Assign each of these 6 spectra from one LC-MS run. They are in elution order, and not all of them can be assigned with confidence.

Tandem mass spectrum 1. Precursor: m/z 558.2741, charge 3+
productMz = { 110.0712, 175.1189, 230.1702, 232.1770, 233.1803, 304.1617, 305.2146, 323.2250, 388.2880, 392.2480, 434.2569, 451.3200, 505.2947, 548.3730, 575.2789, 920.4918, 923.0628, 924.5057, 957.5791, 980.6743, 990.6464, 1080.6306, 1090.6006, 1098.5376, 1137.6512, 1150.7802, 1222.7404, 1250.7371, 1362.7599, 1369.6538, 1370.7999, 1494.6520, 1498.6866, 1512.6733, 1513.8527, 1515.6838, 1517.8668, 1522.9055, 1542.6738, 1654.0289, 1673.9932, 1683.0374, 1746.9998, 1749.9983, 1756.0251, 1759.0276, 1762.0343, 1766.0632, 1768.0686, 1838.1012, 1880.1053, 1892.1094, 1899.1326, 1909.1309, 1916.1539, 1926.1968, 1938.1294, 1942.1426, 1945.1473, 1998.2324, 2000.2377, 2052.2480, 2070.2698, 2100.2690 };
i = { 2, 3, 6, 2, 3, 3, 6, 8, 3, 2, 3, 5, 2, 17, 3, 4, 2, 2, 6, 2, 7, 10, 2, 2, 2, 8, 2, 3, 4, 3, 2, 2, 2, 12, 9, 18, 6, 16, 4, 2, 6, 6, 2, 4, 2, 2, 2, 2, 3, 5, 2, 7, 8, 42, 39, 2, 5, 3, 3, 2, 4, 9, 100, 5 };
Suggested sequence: no peptide assigned

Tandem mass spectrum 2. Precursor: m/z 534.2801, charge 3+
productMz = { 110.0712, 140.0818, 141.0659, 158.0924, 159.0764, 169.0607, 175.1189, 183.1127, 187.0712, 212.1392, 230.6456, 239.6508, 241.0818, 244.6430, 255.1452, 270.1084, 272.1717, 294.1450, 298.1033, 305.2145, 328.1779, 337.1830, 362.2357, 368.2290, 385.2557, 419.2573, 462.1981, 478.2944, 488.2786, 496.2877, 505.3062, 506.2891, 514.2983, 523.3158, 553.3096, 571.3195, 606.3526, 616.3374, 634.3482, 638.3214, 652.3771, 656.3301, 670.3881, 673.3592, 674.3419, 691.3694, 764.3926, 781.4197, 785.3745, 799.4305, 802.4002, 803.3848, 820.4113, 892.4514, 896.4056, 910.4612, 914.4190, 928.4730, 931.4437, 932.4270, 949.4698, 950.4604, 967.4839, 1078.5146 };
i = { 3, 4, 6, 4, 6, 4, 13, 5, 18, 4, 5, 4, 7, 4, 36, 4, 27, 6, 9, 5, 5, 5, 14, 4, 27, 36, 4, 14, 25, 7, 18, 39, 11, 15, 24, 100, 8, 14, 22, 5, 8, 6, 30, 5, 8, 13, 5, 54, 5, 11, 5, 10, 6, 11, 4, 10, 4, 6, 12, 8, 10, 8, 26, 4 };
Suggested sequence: [TMTpro]-GGSQGEE[Dehydrated]VGELPR
Confidence: 75%
Other candidates: [TMTpro]-GGSQGE[Dehydrated]EVGELPR 10%
The doubt is over which residue is modified.
From protein: 2',3'-cyclic-nucleotide 3'-phosphodiesterase (Cnp, P13233)
Taxon: Rattus norvegicus
Peak assignments under the best match:
  158.0924 y1-NH3
  159.0764 int. GE-CO
  169.0607 int. GE-H2O
  175.1189 y1
  187.0712 int. GE
  241.0818 int. EE[Dehydrated]
  255.1452 y2-NH3
  272.1717 y2
  298.1033 int. GEE[Dehydrated]
  305.2145 cleaved tag
  362.2357 b1
  368.2290 y3-NH3
  385.2557 y3
  419.2573 b2
  478.2944 a3
  488.2786 b3-H2O
  496.2877 y4-H2O
  506.2891 b3
  514.2983 y4
  553.3096 y5-H2O
  571.3195 y5
  606.3526 a4
  616.3374 b4-H2O
  634.3482 b4
  652.3771 y6-H2O
  670.3881 y6
  673.3592 b5-H2O
  674.3419 b5-NH3
  691.3694 b5
  764.3926 y7-NH3
  781.4197 y7
  802.4002 b6-H2O
  803.3848 b6-NH3
  820.4113 b6
  892.4514 y8-H2O
  910.4612 y8
  914.4190 b7-NH3
  931.4437 b7
  949.4698 y9-H2O
  950.4604 y9-NH3
  967.4839 y9
  1078.5146 y10-NH3

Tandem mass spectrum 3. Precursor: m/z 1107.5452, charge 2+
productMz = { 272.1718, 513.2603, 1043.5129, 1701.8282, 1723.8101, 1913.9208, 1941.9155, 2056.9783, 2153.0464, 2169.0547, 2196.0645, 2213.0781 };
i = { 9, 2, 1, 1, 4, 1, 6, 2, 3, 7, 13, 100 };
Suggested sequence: [TMTpro]-ADEVTLSEAGSTTGPAEPR and a sodium ion in place of a proton (+21.982 Da), position not fixed by the fragments
Confidence: 40%
Peak assignments:
  272.1718 y2
  513.2603 b2
  1043.5129 y11
  1701.8282 y17

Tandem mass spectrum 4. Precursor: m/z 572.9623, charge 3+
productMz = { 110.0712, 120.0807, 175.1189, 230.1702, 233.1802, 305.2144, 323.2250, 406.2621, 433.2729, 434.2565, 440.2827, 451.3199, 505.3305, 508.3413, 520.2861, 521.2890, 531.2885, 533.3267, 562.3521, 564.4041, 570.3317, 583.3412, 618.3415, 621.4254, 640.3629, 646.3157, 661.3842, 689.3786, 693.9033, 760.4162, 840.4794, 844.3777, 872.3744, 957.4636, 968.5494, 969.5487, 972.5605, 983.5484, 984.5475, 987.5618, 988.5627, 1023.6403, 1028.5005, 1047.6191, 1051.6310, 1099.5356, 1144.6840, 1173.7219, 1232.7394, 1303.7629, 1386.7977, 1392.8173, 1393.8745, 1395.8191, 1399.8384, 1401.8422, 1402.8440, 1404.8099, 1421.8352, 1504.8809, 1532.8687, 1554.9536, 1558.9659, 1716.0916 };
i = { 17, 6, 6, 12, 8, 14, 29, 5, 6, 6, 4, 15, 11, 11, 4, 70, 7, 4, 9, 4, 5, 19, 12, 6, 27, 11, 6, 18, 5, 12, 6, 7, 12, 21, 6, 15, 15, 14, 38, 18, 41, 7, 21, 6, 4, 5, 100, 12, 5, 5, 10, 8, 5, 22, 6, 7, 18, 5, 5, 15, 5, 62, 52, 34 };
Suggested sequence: [TMTpro]-TDPAALT[Dehydrated]DDEINR
Confidence: 55%
Other candidates: [TMTpro]-TDPAALTD[Dehydrated]DEINR 35%
The doubt is over which residue is modified.
Peak assignments under the best match:
  175.1189 y1
  305.2144 cleaved tag
  406.2621 b1
  521.2890 b2
  531.2885 y4
  618.3415 b3
  646.3157 y5
  661.3842 a4
  689.3786 b4
  760.4162 b5
  844.3777 y7
  957.4636 y8
  1028.5005 y9
  1099.5356 y10

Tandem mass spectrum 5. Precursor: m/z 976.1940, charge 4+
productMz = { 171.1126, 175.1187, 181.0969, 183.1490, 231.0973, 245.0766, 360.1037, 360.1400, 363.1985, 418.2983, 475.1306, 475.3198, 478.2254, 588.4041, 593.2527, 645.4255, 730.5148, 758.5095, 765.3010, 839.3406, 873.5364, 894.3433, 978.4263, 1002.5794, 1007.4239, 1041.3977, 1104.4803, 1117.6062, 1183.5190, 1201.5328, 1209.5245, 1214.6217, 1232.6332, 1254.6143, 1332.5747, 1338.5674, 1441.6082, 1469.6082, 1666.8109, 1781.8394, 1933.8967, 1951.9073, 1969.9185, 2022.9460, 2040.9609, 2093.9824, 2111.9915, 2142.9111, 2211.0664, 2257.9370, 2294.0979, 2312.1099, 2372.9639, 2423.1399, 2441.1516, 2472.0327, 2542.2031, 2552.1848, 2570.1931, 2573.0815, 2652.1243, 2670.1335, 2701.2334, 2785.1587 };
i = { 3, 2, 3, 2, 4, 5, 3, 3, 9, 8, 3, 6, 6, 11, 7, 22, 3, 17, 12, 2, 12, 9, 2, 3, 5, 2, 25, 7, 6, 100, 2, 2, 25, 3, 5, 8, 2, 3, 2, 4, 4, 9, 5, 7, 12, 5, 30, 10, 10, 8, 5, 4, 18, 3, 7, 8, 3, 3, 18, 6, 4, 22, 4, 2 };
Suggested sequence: [TMTpro]-LGLGIDEDDPTVDDTSAAVTEEMPPLEGDDDTSR with a sodium ion in place of a proton (+21.982 Da); the site is not settled
Confidence: 90%
Peak assignments:
  171.1126 int. GL
  175.1187 y1
  231.0973 int. TE
  245.0766 int. DE
  360.1037 int. DED
  360.1400 int. TEE
  363.1985 y3
  418.2983 b1
  475.1306 int. DEDD
  475.3198 b2
  478.2254 y4
  588.4041 b3
  593.2527 y5
  645.4255 b4
  730.5148 a5
  758.5095 b5
  765.3010 y7
  873.5364 b6
  894.3433 y8
  1002.5794 b7
  1007.4239 y9
  1104.4803 y10
  1117.6062 b8
  1183.5190 y11-H2O
  1201.5328 y11
  1214.6217 b9-H2O
  1232.6332 b9
  1332.5747 y12
  1781.8394 b14
  1951.9073 b16-H2O
  1969.9185 b16
  2022.9460 b17-H2O
  2040.9609 b17
  2093.9824 b18-H2O
  2111.9915 b18
  2211.0664 b19
  2257.9370 y21
  2294.0979 b20-H2O
  2312.1099 b20
  2372.9639 y22
  2423.1399 b21-H2O
  2441.1516 b21
  2472.0327 y23
  2542.2031 a22
  2552.1848 b22-H2O
  2570.1931 b22
  2573.0815 y24
  2652.1243 y25-H2O
  2670.1335 y25
  2701.2334 b23
  2785.1587 y26

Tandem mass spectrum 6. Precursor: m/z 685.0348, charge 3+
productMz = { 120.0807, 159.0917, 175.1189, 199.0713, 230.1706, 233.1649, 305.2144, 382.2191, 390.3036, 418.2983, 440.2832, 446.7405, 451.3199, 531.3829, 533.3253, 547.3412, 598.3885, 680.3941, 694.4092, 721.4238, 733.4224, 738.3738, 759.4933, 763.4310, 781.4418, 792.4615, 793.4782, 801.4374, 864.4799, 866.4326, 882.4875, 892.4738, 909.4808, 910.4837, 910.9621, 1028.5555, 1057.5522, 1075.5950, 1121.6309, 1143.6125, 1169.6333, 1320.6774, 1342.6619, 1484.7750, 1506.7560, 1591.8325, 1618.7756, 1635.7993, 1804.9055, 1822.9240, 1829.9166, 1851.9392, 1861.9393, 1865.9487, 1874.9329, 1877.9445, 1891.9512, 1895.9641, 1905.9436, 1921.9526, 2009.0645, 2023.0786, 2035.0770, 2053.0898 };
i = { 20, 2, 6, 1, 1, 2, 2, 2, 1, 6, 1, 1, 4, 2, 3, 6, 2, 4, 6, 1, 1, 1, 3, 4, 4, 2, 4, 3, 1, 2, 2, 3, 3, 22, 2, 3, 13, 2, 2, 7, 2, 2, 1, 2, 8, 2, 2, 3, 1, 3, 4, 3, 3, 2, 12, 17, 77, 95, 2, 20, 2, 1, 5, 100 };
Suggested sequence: no reliable match

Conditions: The biological material was derived from Rattus norvegicus. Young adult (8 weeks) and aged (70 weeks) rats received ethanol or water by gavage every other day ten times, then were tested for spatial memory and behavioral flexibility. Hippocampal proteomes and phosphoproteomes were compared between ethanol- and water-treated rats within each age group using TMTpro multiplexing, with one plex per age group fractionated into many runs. Sample conditions: material: hippocampus; time: aged (70 weeks old at start); tmt mix: ethanol gavage and water gavage rats; fraction: 5. Protease for the digest: trypsin. The instrument used was Q Exactive HF.